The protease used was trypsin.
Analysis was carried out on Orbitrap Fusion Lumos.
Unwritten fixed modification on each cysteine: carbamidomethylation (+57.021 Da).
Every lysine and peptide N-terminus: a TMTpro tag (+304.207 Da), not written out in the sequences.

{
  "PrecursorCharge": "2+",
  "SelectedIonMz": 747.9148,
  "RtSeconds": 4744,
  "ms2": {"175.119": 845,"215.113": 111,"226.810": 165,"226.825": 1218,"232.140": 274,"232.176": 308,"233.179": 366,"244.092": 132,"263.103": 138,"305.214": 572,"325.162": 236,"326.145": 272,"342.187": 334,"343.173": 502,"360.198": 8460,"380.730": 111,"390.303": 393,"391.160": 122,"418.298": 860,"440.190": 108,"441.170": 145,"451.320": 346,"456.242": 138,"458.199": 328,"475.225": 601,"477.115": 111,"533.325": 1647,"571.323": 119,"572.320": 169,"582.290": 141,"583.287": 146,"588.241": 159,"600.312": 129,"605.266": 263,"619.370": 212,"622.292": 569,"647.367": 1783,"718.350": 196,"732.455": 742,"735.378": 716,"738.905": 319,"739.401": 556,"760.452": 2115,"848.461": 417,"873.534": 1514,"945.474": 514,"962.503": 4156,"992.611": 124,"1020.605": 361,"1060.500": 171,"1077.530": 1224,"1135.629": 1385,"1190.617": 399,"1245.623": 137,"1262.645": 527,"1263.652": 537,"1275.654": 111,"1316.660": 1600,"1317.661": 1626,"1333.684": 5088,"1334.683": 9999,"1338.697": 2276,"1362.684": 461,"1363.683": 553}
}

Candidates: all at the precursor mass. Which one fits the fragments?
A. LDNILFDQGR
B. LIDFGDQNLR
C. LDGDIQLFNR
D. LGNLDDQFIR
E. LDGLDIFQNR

Best fit: A
The matched b and y ions number 16 for A, 3 for B, 5 for C, 3 for D and 5 for E.

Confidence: 99%
Matched peaks: y3 (360.198) | y8 (962.503) | b4 (760.452) | b3 (647.367) | b2 (533.325) | b5 (873.534) | b7 (1135.629) | y9 (1077.530) | b1 (418.298) | y1 (175.119) | a4 (732.455) | y6 (735.378) | y4 (475.225) | intact tag (305.214) | y5 (622.292) | p-NH3 2+ (739.401) | y8-NH3 (945.474) | y3-NH3 (343.173) | y7 (848.461) | a1 (390.303) | b6 (1020.605) | y3-H2O (342.187) | y4-NH3 (458.199) | p-H2O 2+ (738.905) | y2 (232.140) | y5-NH3 (605.266) | a3 (619.370) | y6-NH3 (718.350) | y9-NH3 (1060.500) | internal-FD (263.103) | internal-DNIL (456.242) | internal-DQ (244.092) | a6 (992.611) | internal-FDQ (391.160) | y2-NH3 (215.113)